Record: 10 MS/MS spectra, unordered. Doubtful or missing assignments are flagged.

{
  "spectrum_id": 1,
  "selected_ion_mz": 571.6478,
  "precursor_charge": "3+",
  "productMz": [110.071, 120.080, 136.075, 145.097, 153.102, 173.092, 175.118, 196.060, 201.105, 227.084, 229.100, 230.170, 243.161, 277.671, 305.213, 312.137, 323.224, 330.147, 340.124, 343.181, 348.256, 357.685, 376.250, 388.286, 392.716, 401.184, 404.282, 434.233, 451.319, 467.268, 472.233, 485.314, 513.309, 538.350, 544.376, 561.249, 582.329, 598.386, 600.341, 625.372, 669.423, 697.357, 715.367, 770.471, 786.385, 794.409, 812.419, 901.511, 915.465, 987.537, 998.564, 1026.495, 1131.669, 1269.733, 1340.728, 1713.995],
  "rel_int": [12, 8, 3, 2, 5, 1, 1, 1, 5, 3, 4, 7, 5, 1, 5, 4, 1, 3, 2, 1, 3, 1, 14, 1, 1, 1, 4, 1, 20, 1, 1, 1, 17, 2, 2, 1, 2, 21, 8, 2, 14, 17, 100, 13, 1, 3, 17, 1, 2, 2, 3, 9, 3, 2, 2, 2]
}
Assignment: [TMTpro]-AHSDPMTAFK[TMTpro]
Probability: 99%
Chemical formula: C64[13C]14H123N15[15N]4O21S
Precursor mass error: +0.2 ppm
Precursor neutral mass: 1711.922 Da
Termini: one end was not made by the enzyme
Order taken from the database: none
Peak annotations:
| m/z | ion |
|---|---|
| 110.071 | imm. H |
| 120.080 | imm. F |
| 145.097 | int TA-28 |
| 173.092 | int TA |
| 201.105 | int PM-28 |
| 229.100 | int PM |
| 305.213 | intact tag |
| 312.137 | int PMT-18 |
| 330.147 | int PMT |
| 340.124 | int HSD |
| 348.256 | a1 |
| 376.250 | b1 |
| 401.184 | int PMTA |
| 451.319 | y1 |
| 472.233 | b6^2+ |
| 485.314 | a2 |
| 513.309 | b2 |
| 582.329 | b3-18 |
| 598.386 | y2 |
| 600.341 | b3 |
| 669.423 | y3 |
| 697.357 | b4-18 |
| 715.367 | b4 |
| 770.471 | y4 |
| 794.409 | b5-18 |
| 812.419 | b5 |
| 901.511 | y5 |
| 998.564 | y6 |
| 1026.495 | b7-18 |

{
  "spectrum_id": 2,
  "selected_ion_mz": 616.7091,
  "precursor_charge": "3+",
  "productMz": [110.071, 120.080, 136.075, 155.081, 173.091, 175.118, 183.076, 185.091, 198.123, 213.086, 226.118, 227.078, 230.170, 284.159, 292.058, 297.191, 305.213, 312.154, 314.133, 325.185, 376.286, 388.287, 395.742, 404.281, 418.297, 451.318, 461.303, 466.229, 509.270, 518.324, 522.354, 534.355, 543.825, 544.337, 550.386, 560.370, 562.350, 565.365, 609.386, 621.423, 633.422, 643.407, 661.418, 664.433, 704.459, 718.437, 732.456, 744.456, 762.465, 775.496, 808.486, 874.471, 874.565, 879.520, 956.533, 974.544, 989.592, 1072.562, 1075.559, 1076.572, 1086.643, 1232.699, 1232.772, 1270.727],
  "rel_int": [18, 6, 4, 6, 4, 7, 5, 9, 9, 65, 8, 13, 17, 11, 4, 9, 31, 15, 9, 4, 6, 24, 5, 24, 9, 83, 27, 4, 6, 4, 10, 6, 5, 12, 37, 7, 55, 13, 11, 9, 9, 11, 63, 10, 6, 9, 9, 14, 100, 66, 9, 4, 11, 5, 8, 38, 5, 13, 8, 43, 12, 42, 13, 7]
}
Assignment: [TMTpro]-VGTVTPDVAT[Dehydrated]AVK[TMTpro]
Probability: 90%
Chemical formula: C71[13C]14H144N16[15N]4O24
Precursor mass error: +2.2 ppm
Precursor neutral mass: 1847.105 Da
Order taken from the database: none
Peak annotations:
| m/z | ion |
|---|---|
| 155.081 | int AT[Dehydrated] |
| 185.091 | int PD-28 |
| 213.086 | int PD |
| 226.118 | int AT[Dehydrated]A |
| 305.213 | intact tag |
| 312.154 | int PDV |
| 314.133 | int TPD |
| 325.185 | int VAT[Dehydrated]A |
| 376.286 | a1 |
| 404.281 | b1 |
| 451.318 | y1 |
| 461.303 | b2 |
| 466.229 | int PDVAT[Dehydrated] |
| 534.355 | a3 |
| 543.825 | y8^2+ |
| 544.337 | b3-18 |
| 550.386 | y2 |
| 562.350 | b3 |
| 621.423 | y3 |
| 633.422 | a4 |
| 643.407 | b4-18 |
| 661.418 | b4 |
| 704.459 | y4 |
| 744.456 | b5-18 |
| 762.465 | b5 |
| 775.496 | y5 |
| 874.565 | y6 |
| 956.533 | b7-18 |
| 974.544 | b7 |
| 989.592 | y7 |
| 1086.643 | y8 |

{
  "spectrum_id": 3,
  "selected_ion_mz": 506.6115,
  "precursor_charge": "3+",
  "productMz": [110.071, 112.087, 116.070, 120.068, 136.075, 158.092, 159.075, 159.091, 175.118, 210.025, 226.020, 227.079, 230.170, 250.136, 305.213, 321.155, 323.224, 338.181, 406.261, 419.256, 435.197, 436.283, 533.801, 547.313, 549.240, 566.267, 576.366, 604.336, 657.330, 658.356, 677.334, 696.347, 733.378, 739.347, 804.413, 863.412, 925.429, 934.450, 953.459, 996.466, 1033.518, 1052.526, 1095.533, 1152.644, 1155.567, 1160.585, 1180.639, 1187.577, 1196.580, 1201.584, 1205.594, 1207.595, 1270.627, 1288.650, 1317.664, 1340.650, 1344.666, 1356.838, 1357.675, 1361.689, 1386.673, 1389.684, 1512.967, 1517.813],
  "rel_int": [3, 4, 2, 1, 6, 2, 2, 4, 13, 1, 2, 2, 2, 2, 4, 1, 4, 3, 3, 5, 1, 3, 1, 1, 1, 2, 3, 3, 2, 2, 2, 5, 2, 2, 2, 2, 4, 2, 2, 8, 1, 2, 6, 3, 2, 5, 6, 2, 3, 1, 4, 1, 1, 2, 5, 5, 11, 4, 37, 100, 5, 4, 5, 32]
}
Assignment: [TMTpro]-NQGEALVHSTR via the M+2 peak
Probability: 60%
Not ruled out: none of these, probability 40%
Precursor neutral mass: 1516.813 Da (M+2 peak)
Peak annotations:
| m/z | ion |
|---|---|
| 110.071 | imm. H |
| 112.087 | imm. R-17 |
| 158.092 | y1-17 |
| 175.118 | y1 |
| 305.213 | intact tag |
| 419.256 | b1 |
| 547.313 | b2 |
| 604.336 | b3 |
| 733.378 | b4 |
| 804.413 | b5 |

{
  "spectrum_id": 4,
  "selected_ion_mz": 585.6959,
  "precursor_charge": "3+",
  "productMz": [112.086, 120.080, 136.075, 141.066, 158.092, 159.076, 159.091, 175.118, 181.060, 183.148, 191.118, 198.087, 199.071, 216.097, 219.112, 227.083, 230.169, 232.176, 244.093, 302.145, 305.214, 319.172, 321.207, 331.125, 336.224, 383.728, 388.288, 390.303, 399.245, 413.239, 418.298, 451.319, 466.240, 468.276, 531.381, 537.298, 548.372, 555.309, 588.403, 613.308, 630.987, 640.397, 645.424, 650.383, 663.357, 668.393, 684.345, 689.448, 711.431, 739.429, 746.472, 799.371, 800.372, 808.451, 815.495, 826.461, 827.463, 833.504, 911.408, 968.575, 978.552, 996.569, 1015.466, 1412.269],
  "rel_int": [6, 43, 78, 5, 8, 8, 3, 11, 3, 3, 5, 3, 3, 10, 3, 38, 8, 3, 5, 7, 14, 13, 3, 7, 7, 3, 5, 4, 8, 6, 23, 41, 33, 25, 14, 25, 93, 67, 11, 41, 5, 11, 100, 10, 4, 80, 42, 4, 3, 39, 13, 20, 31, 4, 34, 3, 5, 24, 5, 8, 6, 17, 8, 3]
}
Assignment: [TMTpro]-IIGTGSYLPPK[TMTpro] via the M+1 peak
Probability: 99%
Chemical formula: C70[13C]14H138N14[15N]4O21
Precursor neutral mass: 1754.066 Da (M+1 peak)
Order taken from the database: none
Peak annotations:
| m/z | ion |
|---|---|
| 136.075 | imm. Y |
| 198.087 | int GTG-18 |
| 216.097 | int GTG |
| 305.214 | intact tag |
| 390.303 | a1 |
| 418.298 | b1 |
| 451.319 | y1 |
| 531.381 | b2 |
| 548.372 | y2 |
| 588.403 | b3 |
| 645.424 | y3 |
| 689.448 | b4 |
| 746.472 | b5 |
| 815.495 | b6-18 |
| 833.504 | b6 |
| 968.575 | a7 |
| 978.552 | b7-18 |
| 996.569 | b7 |

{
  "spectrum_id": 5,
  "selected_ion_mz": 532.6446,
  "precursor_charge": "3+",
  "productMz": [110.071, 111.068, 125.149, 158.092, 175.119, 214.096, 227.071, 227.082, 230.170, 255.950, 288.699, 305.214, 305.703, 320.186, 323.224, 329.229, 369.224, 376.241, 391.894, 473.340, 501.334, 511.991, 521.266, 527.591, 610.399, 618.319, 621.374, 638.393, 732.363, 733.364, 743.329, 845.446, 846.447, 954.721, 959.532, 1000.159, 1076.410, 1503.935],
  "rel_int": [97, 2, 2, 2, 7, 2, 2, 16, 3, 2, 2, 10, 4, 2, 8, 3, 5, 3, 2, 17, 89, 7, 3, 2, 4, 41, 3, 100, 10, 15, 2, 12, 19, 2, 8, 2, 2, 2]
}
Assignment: [TMTpro]-PVHILNPSATSR
Probability: 99%
Chemical formula: C64[13C]7H119N19[15N]2O20
Precursor mass error: +0.2 ppm
Precursor neutral mass: 1594.912 Da
Order taken from the database: P1-V2, S8-S11
Peak annotations:
| m/z | ion |
|---|---|
| 110.071 | imm. H |
| 158.092 | y1-17 |
| 175.119 | y1 |
| 305.214 | intact tag |
| 376.241 | b4^2+ |
| 473.340 | a2 |
| 501.334 | b2 |
| 521.266 | y5 |
| 610.399 | a3 |
| 618.319 | y6 |
| 638.393 | b3 |
| 732.363 | y7 |
| 845.446 | y8 |

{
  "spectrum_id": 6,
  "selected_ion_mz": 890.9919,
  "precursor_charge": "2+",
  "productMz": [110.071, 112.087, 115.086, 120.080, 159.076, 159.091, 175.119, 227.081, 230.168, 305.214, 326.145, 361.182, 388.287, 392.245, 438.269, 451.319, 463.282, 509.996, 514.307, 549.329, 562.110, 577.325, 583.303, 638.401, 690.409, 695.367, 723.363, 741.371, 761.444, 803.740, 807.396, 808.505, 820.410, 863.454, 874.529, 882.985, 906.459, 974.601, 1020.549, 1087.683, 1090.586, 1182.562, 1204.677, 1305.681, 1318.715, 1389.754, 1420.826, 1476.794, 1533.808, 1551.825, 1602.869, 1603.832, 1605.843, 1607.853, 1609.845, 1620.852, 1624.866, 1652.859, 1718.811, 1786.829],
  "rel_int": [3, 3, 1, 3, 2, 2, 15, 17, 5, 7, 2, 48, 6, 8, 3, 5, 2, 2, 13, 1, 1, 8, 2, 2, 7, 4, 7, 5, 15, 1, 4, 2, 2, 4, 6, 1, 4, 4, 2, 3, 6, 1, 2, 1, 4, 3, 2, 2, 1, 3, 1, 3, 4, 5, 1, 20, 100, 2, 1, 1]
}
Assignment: [TMTpro]-SANIALVLFADGER via the M+1 peak
Probability: 45%
Not ruled out: none of these, probability 55%
Precursor neutral mass: 1779.969 Da (M+1 peak)
Peak annotations:
| m/z | ion |
|---|---|
| 112.087 | imm. R-17 |
| 120.080 | imm. F |
| 175.119 | y1 |
| 305.214 | intact tag |
| 361.182 | y3 |
| 392.245 | b1 |
| 463.282 | b2 |
| 549.329 | a3 |
| 577.325 | b3 |
| 690.409 | b4 |
| 761.444 | b5 |
| 807.396 | y7 |
| 874.529 | b6 |
| 906.459 | y8 |
| 1090.586 | y10 |

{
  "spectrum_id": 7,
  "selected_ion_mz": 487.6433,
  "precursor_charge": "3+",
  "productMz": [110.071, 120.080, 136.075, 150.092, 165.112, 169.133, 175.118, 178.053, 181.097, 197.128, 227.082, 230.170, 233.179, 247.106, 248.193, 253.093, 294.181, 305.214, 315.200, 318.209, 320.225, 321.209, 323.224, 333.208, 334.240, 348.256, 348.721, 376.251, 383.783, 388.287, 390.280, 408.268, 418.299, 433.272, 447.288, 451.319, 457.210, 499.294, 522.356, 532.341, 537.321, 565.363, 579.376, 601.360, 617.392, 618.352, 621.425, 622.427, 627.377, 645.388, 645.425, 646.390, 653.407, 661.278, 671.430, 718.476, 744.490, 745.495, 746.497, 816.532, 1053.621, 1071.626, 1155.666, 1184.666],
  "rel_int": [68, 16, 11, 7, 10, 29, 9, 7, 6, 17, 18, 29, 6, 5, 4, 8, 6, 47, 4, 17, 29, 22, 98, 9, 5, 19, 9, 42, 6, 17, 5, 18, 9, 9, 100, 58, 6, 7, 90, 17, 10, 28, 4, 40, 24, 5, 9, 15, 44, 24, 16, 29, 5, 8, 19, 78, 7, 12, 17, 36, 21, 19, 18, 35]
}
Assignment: [TMTpro]-AAPTPPVAK[TMTpro] via the M+1 peak
Probability: 99%
Chemical formula: C55[13C]14H116N12[15N]4O17
Precursor neutral mass: 1459.908 Da (M+1 peak)
Order taken from the database: P3-T4
Peak annotations:
| m/z | ion |
|---|---|
| 294.181 | int PPV |
| 305.214 | intact tag |
| 348.256 | a1 |
| 376.251 | b1 |
| 408.268 | y5^2+ |
| 447.288 | b2 |
| 451.319 | y1 |
| 522.356 | y2 |
| 617.392 | a4 |
| 621.425 | y3 |
| 622.427 | y3 M+1 |
| 627.377 | b4-18 |
| 645.388 | b4 |
| 646.390 | b4 M+1 |
| 718.476 | y4 |

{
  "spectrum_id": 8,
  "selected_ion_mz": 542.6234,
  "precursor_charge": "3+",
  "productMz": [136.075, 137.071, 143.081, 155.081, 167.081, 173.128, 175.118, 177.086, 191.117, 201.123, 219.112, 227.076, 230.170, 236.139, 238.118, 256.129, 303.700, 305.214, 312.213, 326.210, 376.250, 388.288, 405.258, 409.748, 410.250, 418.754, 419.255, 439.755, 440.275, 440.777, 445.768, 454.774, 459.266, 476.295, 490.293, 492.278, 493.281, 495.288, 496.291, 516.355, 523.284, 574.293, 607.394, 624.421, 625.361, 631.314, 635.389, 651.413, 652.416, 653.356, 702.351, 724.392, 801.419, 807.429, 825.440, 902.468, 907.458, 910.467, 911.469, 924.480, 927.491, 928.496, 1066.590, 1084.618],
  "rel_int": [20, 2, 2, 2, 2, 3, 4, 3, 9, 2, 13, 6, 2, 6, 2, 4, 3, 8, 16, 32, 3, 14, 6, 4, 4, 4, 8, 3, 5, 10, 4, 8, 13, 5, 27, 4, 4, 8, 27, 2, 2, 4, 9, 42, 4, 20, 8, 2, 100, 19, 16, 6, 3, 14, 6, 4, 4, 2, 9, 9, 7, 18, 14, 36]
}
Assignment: [TMTpro]-ANYATVAGN[Deamidated]GNLR
Probability: 99%
Chemical formula: C63[13C]7H113N19[15N]2O23
Precursor mass error: -0.6 ppm
Precursor neutral mass: 1624.848 Da
Order taken from the database: G10-L12
Peak annotations:
| m/z | ion |
|---|---|
| 136.075 | imm. Y |
| 175.118 | y1 |
| 305.214 | intact tag |
| 376.250 | b1 |
| 459.266 | y4 |
| 490.293 | b2 |
| 574.293 | y5 |
| 625.361 | a3 |
| 631.314 | y6 |
| 653.356 | b3 |
| 702.351 | y7 |
| 724.392 | b4 |
| 801.419 | y8 |
| 807.429 | b5-18 |
| 825.440 | b5 |
| 902.468 | y9 |

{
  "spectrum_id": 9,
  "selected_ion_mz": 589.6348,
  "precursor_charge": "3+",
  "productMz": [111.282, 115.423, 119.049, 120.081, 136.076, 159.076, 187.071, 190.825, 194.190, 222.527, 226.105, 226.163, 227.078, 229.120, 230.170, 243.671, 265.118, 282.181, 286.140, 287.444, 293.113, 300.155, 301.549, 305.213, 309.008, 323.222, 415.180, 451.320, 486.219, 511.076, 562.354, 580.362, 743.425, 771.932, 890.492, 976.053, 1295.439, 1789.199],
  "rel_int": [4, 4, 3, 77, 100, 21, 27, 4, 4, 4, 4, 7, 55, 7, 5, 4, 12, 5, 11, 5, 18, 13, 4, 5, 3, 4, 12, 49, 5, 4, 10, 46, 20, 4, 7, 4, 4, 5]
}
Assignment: DALDAVYEFYEK[TMTpro]
Probability: 99%
Chemical formula: C76[13C]7H120N14[15N]2O26
Precursor mass error: +5.1 ppm
Precursor neutral mass: 1765.883 Da
Order taken from the database: D1-A2, V6-E8
Peak annotations:
| m/z | ion |
|---|---|
| 120.081 | imm. F |
| 136.076 | imm. Y |
| 159.076 | a2 |
| 187.071 | b2 |
| 226.163 | y1^2+ |
| 229.120 | int LD |
| 265.118 | int YE-28 |
| 286.140 | int DAV |
| 293.113 | int YE |
| 300.155 | b3 |
| 305.213 | intact tag |
| 415.180 | b4 |
| 451.320 | y1 |
| 486.219 | b5 |
| 562.354 | y2-18 |
| 580.362 | y2 |
| 743.425 | y3 |
| 890.492 | y4 |

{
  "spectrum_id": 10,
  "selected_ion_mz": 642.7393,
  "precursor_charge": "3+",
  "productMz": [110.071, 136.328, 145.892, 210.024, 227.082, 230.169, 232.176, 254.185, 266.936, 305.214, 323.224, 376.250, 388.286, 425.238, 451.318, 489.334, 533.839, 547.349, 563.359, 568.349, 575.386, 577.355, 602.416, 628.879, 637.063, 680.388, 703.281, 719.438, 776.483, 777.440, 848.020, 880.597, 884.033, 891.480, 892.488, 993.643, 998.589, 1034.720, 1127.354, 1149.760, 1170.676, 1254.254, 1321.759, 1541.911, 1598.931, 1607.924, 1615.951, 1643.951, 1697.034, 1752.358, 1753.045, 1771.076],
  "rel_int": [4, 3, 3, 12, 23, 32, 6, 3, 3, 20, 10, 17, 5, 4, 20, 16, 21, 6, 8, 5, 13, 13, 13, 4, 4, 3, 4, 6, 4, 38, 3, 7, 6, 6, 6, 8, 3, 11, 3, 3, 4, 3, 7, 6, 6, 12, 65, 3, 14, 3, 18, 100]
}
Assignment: [TMTpro]-ALIK[TMTpro]NPNDK[TMTpro] via the M+1 peak
Probability: 98%
Chemical formula: C68[13C]21H152N16[15N]6O23
Precursor neutral mass: 1925.196 Da (M+1 peak)
Order taken from the database: N7-D8
Peak annotations:
| m/z | ion |
|---|---|
| 305.214 | intact tag |
| 376.250 | b1 |
| 451.318 | y1 |
| 489.334 | b2 |
| 602.416 | b3 |
| 680.388 | y3 |
| 777.440 | y4 |
| 891.480 | y5 |
| 892.488 | y5 M+1 |
| 1034.720 | b4 |

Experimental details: For digestion, trypsin was used. Source instrument: Orbitrap Exploris 480. The software merged each recognised isotope cluster into one peak at charge 1.